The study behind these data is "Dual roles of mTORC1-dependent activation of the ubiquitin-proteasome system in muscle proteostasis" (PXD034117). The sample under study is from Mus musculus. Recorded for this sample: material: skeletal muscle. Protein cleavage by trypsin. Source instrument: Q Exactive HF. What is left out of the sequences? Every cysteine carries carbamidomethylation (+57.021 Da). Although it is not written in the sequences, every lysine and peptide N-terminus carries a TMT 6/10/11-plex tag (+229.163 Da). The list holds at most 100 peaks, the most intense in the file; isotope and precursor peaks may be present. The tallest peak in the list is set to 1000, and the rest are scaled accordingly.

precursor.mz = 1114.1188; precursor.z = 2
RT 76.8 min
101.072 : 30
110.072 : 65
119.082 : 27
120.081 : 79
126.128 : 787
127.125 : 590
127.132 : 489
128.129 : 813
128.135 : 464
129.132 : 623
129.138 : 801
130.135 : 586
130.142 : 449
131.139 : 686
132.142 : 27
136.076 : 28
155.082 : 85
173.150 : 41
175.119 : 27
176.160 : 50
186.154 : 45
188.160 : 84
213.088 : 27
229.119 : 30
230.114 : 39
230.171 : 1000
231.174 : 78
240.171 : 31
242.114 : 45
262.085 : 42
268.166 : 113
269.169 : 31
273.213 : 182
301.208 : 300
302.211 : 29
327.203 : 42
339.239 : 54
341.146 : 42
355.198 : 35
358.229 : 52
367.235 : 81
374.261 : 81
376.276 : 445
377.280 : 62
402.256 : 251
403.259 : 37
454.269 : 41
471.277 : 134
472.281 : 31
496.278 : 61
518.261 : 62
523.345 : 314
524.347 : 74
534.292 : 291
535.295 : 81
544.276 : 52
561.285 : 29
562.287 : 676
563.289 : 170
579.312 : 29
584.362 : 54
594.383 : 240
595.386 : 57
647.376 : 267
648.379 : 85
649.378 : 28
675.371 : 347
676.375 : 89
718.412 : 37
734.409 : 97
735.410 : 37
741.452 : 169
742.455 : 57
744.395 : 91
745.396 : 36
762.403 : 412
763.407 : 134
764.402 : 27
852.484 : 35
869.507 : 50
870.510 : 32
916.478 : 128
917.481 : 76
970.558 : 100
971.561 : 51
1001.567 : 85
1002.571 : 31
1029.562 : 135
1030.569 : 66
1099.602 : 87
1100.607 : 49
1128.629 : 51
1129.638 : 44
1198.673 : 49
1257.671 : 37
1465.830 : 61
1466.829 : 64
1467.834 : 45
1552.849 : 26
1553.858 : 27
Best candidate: ATCISPGLVETQFAFK
Reliability: 99%
Precursor error: +4.8 ppm
Bonds covered: 14 of 15
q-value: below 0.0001
From protein: Dehydrogenase/reductase SDR family member 11 (Dhrs11, Q3U0B3)
Protein positions: 193-208
Observed mass: 2226.223 Da
Peaks accounted for:
imm(Q): 101.072
imm(F): 120.081
reporter: 126.128
reporter: 127.125
reporter: 127.132
reporter: 128.129
reporter: 128.135
reporter: 129.132
reporter: 129.138
reporter: 130.135
reporter: 130.142
reporter: 131.139
reporter iso1: 132.142
PG internal: 155.082
VE internal: 229.119
TQ internal: 230.114
intact tag: 230.171
intact tag iso1: 231.174
SPG internal: 242.114
TC internal: 262.085
PGL internal: 268.166
PGL internal iso1: 269.169
a1: 273.213
b1: 301.208
b1 iso1: 302.211
ISPG internal: 355.198
PGLV internal: 367.235
a2: 374.261
y1: 376.276
y1 iso1: 377.280
b2: 402.256
b2 iso1: 403.259
PGLVE internal: 496.278
y2: 523.345
y2 iso1: 524.347
a3: 534.292
a3 iso1: 535.295
b3-H2O: 544.276
b3: 562.287
b3 iso1: 563.289
y3: 594.383
y3 iso1: 595.386
y9-H2O++: 647.376
b4: 675.371
b4 iso1: 676.375
a5: 734.409
a5 iso1: 735.410
y4: 741.452
y4 iso1: 742.455
b5-H2O: 744.395
b5-H2O iso1: 745.396
b5: 762.403
b5 iso1: 763.407
y5-NH3: 852.484
y5: 869.507
y5 iso1: 870.510
b7: 916.478
b7 iso1: 917.481
y6: 970.558
y6 iso1: 971.561
a8: 1001.567
a8 iso1: 1002.571
b8: 1029.562
b8 iso1: 1030.569
y7: 1099.602
y7 iso1: 1100.607
b9: 1128.629
b9 iso1: 1129.638
y8: 1198.673
b10: 1257.671
y11: 1465.830
y11 iso1: 1466.829
y11 iso2: 1467.834
y12: 1552.849
y12 iso1: 1553.858